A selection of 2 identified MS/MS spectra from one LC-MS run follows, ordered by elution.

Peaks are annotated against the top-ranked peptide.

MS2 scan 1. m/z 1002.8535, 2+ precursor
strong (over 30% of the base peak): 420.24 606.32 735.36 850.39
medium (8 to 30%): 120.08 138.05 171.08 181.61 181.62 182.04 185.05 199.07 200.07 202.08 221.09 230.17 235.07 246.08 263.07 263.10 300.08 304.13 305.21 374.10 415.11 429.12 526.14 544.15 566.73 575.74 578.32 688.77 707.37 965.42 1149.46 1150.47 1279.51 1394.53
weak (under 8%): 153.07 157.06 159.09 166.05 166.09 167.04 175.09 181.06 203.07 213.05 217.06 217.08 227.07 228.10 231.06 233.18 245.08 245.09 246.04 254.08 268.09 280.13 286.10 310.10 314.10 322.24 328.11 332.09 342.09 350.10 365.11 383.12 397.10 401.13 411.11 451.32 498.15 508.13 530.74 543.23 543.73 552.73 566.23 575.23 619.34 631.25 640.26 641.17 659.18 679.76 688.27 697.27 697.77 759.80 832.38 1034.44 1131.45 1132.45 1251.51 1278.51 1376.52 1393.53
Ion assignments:
* 166.09 = y1
* 280.13 = y2
* 420.24 = b1
* 606.32 = b2
* 735.36 = b3
* 850.39 = b4
* 965.42 = b5
* 263.10 = y2-NH3
* 832.38 = b4-H2O
* 1034.44 = b6-H3PO4
* 1149.46 = b7-H3PO4
* 1278.51 = b8-H3PO4
* 1393.53 = b9-H3PO4
* 578.32 = a2
* 707.37 = a3
* 332.09 = int. DM[Oxidation]S-H2O
* 350.10 = int. DM[Oxidation]S
* 120.08 = imm F
* 159.09 = imm W
* 305.21 = whole tag
* 1150.47 = b7-H3PO4 M+1
* 1279.51 = b8-H3PO4 M+1
Proposed peptides:
1. [TMTpro]-DWEDDS[Phospho]DEDM[Oxidation]SNF (0.99)
Order taken from the database: S6-S11

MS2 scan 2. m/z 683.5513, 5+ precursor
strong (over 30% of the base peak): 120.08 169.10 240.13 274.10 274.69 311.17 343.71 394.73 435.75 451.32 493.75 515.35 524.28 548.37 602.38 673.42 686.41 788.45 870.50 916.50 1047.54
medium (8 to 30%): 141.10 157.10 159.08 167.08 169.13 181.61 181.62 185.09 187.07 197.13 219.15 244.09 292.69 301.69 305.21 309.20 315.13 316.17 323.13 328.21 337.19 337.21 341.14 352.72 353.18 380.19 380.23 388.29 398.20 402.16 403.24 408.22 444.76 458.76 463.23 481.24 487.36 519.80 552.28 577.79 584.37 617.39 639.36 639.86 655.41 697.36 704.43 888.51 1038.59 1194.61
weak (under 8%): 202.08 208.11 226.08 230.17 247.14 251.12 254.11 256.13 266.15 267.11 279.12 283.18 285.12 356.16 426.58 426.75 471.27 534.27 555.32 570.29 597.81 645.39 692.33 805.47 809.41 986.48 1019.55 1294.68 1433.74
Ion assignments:
* 451.32 = y1
* 548.37 = y2
* 274.69 = y2++
* 986.48 = y6
* 493.75 = y6++
* 577.79 = y8++
* 697.36 = y11++
* 515.35 = b2
* 602.38 = b3
* 673.42 = b4
* 788.45 = b5
* 916.50 = b6
* 1047.54 = b7
* 1194.61 = b8
* 617.39 = y3-H3PO4
* 309.20 = y3-H3PO4++
* 704.43 = y4-H3PO4
* 352.72 = y4-H3PO4++
* 888.51 = y6-H3PO4
* 444.76 = y6-H3PO4++
* 584.37 = b3-H2O
* 655.41 = b4-H2O
* 1433.74 = b11-H2O
* 487.36 = a2
* 1019.55 = a7
* 141.10 = int. AP-CO
* 157.10 = int. PS-CO
* 159.08 = int. SA
* 167.08 = int. PS-H2O
* 169.10 = int. AP
* 169.13 = int. PV-CO
* 185.09 = int. PS
* 187.07 = int. AD
* 197.13 = int. PV
* 202.08 = int. NS
* 219.15 = int. FV-CO
* 240.13 = int. APA
* 244.09 = int. DQ
* 247.14 = int. FV
* 251.12 = int. MF-CO
* 256.13 = int. SAP
* 266.15 = int. PAP
* 274.10 = int. SAD
* 279.12 = int. MF
* 311.17 = int. PVN
* 315.13 = int. ADQ
* 337.19 = int. PAAP
* 353.18 = int. PAPS
* 398.20 = int. PVNS
* 402.16 = int. SADQ
* 408.22 = int. PAAPA
* 570.29 = int. PVNSTA
* 120.08 = imm F
* 305.21 = whole tag
Proposed peptides:
1. [TMTpro]-PISADQMFVSAPVNSTAPAAPAPSSS[Phospho]PK[TMTpro] (0.99)
Order taken from the database: P1-I2, V9-A17, P18-A20, P21-A22, P23-S26

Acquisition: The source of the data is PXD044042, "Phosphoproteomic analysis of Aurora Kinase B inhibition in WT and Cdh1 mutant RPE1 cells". The sample was prepared from Homo sapiens. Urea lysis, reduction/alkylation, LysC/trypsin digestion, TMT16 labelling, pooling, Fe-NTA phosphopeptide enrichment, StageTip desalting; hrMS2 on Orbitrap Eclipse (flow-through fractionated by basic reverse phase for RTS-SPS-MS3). The sample: strain: RPE1; material: cells; tmt mix: wild type and Cdh1 mutant, barasertib and untreated. The proteins had been digested by trypsin. The mass spectrometer used was Orbitrap Eclipse, with HCD as the fragmentation method.